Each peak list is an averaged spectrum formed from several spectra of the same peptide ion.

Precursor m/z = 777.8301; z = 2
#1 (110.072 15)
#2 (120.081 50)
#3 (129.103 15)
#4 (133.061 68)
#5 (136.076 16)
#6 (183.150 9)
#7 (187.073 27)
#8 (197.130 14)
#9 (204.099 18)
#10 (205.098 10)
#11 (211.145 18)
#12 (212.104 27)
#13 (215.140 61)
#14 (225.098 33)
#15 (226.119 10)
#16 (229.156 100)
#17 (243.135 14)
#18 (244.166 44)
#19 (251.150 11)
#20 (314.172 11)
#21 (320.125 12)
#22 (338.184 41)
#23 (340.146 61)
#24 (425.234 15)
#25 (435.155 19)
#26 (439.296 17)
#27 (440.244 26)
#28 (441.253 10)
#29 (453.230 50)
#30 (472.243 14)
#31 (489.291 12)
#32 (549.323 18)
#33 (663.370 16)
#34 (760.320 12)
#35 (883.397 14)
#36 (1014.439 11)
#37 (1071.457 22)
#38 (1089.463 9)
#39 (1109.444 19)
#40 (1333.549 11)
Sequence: EIGYVHSDMGFDAN
Match confidence: fairly confident
Molecular formula: C67H95N17O24S
Calculated mass: 1553.6457 Da
Bond coverage: 4 of 13
What each peak is:
- 110.072: imm H
- 120.081: imm F
- 133.061: y1
- 136.076: imm Y
- 187.073: y2-NH3
- 204.099: y2
- 215.140: a2
- 243.135: b2
- 320.125: GFD internal
- 883.397: b8-H2O
- 1014.439: b9-H2O
- 1071.457: b10-H2O
- 1089.463: b10
- 1333.549: b12-H2O

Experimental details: The sample was prepared from Escherichia coli. Precursor fragmentation: HCD.